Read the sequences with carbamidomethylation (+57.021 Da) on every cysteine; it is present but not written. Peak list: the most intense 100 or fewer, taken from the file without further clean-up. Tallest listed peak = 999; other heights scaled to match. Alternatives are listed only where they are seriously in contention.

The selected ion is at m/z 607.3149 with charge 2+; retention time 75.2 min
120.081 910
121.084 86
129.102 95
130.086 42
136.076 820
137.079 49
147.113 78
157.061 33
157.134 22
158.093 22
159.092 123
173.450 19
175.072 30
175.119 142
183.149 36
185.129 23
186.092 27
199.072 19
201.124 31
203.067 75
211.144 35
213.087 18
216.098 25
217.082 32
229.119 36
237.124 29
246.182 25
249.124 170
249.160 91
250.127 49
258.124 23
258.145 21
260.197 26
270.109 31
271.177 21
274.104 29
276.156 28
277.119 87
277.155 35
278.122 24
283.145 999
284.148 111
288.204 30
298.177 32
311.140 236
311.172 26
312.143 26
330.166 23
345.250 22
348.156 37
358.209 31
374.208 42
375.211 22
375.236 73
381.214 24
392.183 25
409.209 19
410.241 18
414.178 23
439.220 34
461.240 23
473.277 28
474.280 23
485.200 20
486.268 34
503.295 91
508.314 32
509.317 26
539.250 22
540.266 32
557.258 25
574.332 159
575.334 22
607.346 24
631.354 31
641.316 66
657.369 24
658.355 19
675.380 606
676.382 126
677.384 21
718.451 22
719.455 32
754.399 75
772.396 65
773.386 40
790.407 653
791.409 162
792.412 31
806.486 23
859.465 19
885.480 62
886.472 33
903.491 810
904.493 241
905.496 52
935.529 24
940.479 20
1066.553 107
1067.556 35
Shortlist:
#1 FYLDTAQSIR [secure, 99%]
Mods: none
Elemental formula: C55H84N14O17
Error: +1.1 ppm
Share of listed intensity explained: 78%
Cleavages seen: 9 of 9
Neutral mass: 1212.615 Da
Residues the ladder does not order: none
Interpreted peaks: 175.119 y(1), 288.204 y(2), 375.236 y(3), 503.295 y(4), 574.332 y(5), 675.380 y(6), 790.407 y(7), 903.491 y(8), 1066.553 y(9), 311.140 b(2), 539.250 b(4), 158.093 y(1)-NH3, 271.177 y(2)-NH3, 358.209 y(3)-NH3, 486.268 y(4)-NH3, 657.369 y(6)-H2O, 658.355 y(6)-NH3, 772.396 y(7)-H2O, 773.386 y(7)-NH3, 885.480 y(8)-H2O, 886.472 y(8)-NH3, 283.145 a(2), 199.072 internal DT-H2O, 201.124 internal SI, 216.098 internal QS, 217.082 internal DT, 229.119 internal LD, 249.160 internal YL-CO, 277.155 internal YL, 330.166 internal LDT, 392.183 internal YLD, 120.081 imm F, 136.076 imm Y, 121.084 imm F M+1, 137.079 imm Y M+1, 284.148 a(2) M+1, 312.143 b(2) M+1, 575.334 y(5) M+1, 676.382 y(6) M+1, 677.384 y(6) M+2, 791.409 y(7) M+1, 792.412 y(7) M+2, 904.493 y(8) M+1, 905.496 y(8) M+2, 1067.556 y(9) M+1

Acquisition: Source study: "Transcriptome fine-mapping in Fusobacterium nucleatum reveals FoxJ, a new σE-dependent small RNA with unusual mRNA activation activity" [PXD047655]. Source species: Fusobacterium nucleatum subsp. nucleatum ATCC 23726. Conditions of this sample: strain: ATCC 23726; material: cells; genome: NZ_CP028109.1. Proteins were proteolysed with trypsin. The instrument in this experiment was Orbitrap Fusion; ions were fragmented by HCD.